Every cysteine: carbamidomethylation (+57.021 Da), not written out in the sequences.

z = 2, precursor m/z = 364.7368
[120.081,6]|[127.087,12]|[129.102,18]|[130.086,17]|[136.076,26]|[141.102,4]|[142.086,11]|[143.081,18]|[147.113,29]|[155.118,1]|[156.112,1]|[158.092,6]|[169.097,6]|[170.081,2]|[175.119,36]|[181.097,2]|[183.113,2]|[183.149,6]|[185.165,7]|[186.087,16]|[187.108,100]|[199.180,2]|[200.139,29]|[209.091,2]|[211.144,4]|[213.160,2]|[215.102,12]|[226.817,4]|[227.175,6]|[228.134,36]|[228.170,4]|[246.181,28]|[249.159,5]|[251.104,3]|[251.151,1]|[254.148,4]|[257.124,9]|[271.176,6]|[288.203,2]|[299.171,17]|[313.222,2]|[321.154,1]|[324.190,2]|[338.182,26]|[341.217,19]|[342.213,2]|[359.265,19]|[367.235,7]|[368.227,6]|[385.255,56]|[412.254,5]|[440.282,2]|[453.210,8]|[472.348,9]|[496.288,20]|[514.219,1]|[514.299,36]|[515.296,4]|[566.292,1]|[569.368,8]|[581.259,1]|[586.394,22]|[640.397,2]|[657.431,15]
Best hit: AANIIVK
Probability correct: 99%
Other contenders: -
Mods: none | Theoretical neutral mass: 727.4592 Da | Precursor error: -0.2 ppm | Bonds covered: 6 of 6 | Organism: Escherichia coli
What each peak is: [(129.102, "y1-H2O+"), (130.086, "y1-NH3+"), (143.081, "b2+"), (147.113, "y1+"), (228.170, "y2-H2O+"), (246.181, "y2+"), (257.124, "b3+"), (299.171, "internal-ANI"), (341.217, "internal-NII"), (359.265, "y3+"), (412.254, "internal-ANII"), (472.348, "y4+"), (569.368, "y5-NH3+"), (586.394, "y5+"), (640.397, "y6-NH3+"), (657.431, "y6+")]

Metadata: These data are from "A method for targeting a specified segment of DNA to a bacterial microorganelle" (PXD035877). Sampled organism(s): Escherichia coli. Protease for the digest: trypsin. Fragmentation by HCD.